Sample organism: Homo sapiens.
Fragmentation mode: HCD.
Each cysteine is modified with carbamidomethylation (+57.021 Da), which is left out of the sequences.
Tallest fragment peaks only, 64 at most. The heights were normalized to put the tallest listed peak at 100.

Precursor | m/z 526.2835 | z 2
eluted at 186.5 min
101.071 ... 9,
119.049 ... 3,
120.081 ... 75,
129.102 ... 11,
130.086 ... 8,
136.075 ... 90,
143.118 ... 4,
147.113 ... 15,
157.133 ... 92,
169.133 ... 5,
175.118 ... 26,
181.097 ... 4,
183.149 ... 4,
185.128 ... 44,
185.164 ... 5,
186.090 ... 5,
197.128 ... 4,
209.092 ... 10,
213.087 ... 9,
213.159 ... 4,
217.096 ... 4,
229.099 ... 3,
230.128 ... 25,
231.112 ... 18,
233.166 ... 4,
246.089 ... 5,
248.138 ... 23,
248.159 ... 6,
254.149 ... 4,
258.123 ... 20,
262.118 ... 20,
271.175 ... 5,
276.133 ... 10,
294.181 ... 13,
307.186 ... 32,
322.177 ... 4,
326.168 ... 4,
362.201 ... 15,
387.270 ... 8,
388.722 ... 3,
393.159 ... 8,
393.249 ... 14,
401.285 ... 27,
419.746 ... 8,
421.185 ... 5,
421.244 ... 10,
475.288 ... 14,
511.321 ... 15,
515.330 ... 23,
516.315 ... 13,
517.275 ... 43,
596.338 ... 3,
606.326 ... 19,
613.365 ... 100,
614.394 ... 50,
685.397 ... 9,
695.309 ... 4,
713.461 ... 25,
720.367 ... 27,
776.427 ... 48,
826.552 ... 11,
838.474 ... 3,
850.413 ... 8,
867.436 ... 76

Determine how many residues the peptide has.
9 residues in total.

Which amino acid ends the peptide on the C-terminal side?
K = lysine.

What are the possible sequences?
AIFNMLNTK
Reliability: high, 99%
Lower-ranked matches: none

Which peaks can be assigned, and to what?
y1+	147.113
y2+	248.159
y3+	362.201
y4+	475.288
y5+	606.326
y6+	720.367
y7+	867.436
b2+	185.128
y1-H2O+	129.102
y1-NH3+	130.086
y7-NH3+	850.413
a2+	157.133
prec-H2O++	517.275
int FNM	393.159
F immonium	120.081

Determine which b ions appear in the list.
b2.

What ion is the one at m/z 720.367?
Ion: y6+. m/z: 720.367. Corresponds to the last 6 residues (NMLNTK), charge 1+.

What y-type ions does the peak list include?
y1, y2, y3, y4, y5, y6 and y7.

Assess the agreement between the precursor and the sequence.
The calculated value is m/z 526.2839, and the resulting error is -0.7 ppm.